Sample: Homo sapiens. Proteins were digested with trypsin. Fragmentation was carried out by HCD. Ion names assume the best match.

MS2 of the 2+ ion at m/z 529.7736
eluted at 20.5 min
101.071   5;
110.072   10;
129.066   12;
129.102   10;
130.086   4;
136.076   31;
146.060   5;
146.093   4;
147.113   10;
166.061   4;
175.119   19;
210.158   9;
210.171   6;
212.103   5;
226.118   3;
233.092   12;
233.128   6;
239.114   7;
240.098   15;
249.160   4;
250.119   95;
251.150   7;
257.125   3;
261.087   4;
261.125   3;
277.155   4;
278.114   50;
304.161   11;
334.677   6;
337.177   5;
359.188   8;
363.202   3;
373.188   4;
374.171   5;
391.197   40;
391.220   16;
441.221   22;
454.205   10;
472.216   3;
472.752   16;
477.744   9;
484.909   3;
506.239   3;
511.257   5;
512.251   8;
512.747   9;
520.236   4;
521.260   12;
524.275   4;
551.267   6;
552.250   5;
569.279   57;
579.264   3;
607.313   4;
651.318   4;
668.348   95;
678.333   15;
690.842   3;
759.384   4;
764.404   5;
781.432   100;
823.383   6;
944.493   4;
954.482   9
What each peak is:
  175.119 y1 +R
  304.161 y2 +E
  441.221 y3 +H
  569.279 y4 +Q
  668.348 y5 +V
  334.677 y5²⁺
  781.432 y6 +L
  391.220 y6²⁺
  944.493 y7 +Y
  472.752 y7²⁺
  278.114 b2 +NY
  391.197 b3 +L
  551.267 y4-H2O
  552.250 y4-NH3
  651.318 y5-NH3
  764.404 y6-NH3
  261.087 b2-NH3
  373.188 b3-H2O
  374.171 b3-NH3
  250.119 a2
  363.202 a3
  521.260 precursor-NH3²⁺
  249.160 int(YL-CO)
  277.155 int(YL)
  101.071 Q immonium
  110.072 H immonium
  136.076 Y immonium
Best hit: NYLVQHER
Reliability: high
Lower-ranked matches: none
Mods: none
Elemental formula: C46H71N15O14
Theoretical neutral mass: 1057.5305 Da
Mass error: +2.0 ppm
Taxon: Homo sapiens
Order not fixed by the main ion series: none